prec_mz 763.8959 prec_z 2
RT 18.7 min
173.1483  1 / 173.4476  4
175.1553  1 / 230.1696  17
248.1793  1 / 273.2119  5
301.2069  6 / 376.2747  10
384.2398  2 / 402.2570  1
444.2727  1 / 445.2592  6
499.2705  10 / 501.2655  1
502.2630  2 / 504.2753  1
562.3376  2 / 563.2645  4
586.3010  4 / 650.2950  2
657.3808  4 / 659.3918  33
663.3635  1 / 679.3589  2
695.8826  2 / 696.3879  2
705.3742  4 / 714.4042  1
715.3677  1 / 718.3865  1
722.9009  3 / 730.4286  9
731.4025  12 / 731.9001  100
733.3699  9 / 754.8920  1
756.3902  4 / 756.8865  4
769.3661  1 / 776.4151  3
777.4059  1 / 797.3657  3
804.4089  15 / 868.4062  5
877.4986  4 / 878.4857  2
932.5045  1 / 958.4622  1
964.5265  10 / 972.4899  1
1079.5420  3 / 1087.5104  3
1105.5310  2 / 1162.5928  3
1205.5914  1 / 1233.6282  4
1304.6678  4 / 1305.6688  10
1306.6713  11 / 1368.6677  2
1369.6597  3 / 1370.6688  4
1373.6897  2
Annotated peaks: intact tag at 230.1696, a1 at 273.2119, b1 at 301.2069, y1 at 376.2747, b3-CH4SO at 499.2705, y3 at 562.3376, b3 at 563.2645, b4-CH4SO at 586.3010, b4 at 650.2950, y4 at 659.3918, y5 at 730.4286, precursor-CH4SO++ at 731.9001, b5-CH4SO at 733.3699, precursor-H2O++ at 754.8920, b5 at 797.3657, b6-CH4SO at 804.4089, b6 at 868.4062, y6 at 877.4986, y7 at 964.5265, y8 at 1079.5420, y9-CH4SO at 1162.5928
Assignment: [TMT6plex]-AM[Oxidation]DSFAPGEK[TMT6plex] [firm]
Elemental formula: C61[13C]8H109N13[15N]2O21S | Share of listed intensity explained: 69% | Protein's organism: Arabidopsis thaliana | Observed mass: 1525.777 Da | Order not fixed by the main ion series: G8-E9

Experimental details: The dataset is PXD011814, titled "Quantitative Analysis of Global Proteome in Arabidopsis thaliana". The sample originates from Arabidopsis thaliana. Quantitative proteomics of Arabidopsis thaliana seedlings comparing the gr1 mutant with wild type. Samples were TMT 6-plex labelled, pooled and fractionated by high pH reverse-phase HPLC, so each run is one fraction of the mixed sample. Sample details: material: seedling. The protease used was trypsin. The measurements used Q Exactive as the mass spectrometer and HCD for fragmentation.